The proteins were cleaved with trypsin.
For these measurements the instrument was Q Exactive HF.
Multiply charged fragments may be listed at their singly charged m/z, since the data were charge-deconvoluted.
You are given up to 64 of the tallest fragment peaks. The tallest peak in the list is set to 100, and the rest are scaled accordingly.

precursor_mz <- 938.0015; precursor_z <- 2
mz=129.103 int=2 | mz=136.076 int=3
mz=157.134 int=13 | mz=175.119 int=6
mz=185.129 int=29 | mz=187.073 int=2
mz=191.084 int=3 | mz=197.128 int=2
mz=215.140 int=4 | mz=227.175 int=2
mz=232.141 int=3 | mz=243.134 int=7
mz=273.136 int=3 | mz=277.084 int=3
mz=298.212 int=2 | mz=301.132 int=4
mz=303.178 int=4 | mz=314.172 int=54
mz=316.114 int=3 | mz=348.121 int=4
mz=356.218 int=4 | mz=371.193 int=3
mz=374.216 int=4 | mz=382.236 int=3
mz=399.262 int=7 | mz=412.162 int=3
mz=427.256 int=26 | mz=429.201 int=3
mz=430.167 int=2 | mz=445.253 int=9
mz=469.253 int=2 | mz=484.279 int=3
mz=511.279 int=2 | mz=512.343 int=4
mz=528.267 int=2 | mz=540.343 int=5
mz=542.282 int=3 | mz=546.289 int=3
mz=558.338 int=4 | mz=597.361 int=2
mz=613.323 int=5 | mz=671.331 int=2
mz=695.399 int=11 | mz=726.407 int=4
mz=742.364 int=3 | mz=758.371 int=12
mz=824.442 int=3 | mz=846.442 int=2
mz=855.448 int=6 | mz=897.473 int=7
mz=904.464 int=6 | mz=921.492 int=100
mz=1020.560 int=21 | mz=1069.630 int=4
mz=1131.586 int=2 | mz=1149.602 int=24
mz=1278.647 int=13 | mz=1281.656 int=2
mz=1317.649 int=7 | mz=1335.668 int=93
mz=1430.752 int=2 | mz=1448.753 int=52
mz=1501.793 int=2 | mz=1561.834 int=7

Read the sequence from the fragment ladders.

Precursor m/z = 938.0015, charge = 2+, neutral mass = 1873.988 Da.

y series, C-terminal residue first, counted from water plus a proton (19.018):
y1 175.119: +156.101 = R
y2 232.141: +57.022 = G
y3 303.178: +71.037 = A
y4 374.216: +71.038 = A
y5 445.253: +71.037 = A
y6 558.338: +113.085 = L/I
y7 695.399: +137.061 = H
y8 824.442: +129.043 = E
y9 921.492: +97.050 = P
y10 1020.560: +99.068 = V
y11 1149.602: +129.042 = E
y12 1278.647: +129.045 = E
y13 1335.668: +57.021 = G
y14 1448.753: +113.085 = L/I
y15 1561.834: +113.081 = L/I
From: last y ion; to: whole peptide (MH+); difference: 313.16 = a stretch that the mass alone does not identify

b ladder, starting at 1.007 for a proton, read from the N-terminus:
b2 185.129: +184.122 = a gap (could be A + L/I, in either order)
b3 314.172: +129.043 = E
b4 427.256: +113.084 = L/I
b5 540.343: +113.087 = L/I
b6 597.361: +57.018 = G
b7 726.407: +129.046 = E
b8 855.448: +129.041 = E
b ion 1430.752: +575.304 = a stretch that the mass alone does not identify
b ion 1501.793: +71.041 = A

These steps get as far as (184.122 Da)ELLGEEVPEHLAAAGR, leaving the gaps open. L = Leu or Ile.

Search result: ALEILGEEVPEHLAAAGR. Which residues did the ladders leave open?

The gap of 184.122 is AL, calculated 184.121.
The peptide's calculated mass is 1873.990 Da.

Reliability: 99%
Labelled peaks:
y1 +R 175.119
y2 +G 232.141
y3 +A 303.178
y4 +A 374.216
y5 +A 445.253
y6 +L 558.338
y7 +H 695.399
y8 +E 824.442
y9 +P 921.492
y10 +V 1020.560
y11 +E 1149.602
y12 +E 1278.647
y13 +G 1335.668
y14 +L 1448.753
y15 +I 1561.834
b2 +AL 185.129
b3 +E 314.172
b4 +I 427.256
b5 +L 540.343
b6 +G 597.361
b7 +E 726.407
b8 +E 855.448
b13 1430.752
b14 +A 1501.793
y9-NH3 904.464
y11-H2O 1131.586
a2 157.134
a4 399.262
a5 512.343
internal GE 187.073
internal VP 197.128
internal LE-CO 215.140
internal IL 227.175
internal LE 243.134
internal GEE 316.114
internal LEI 356.218
internal LGEE 429.201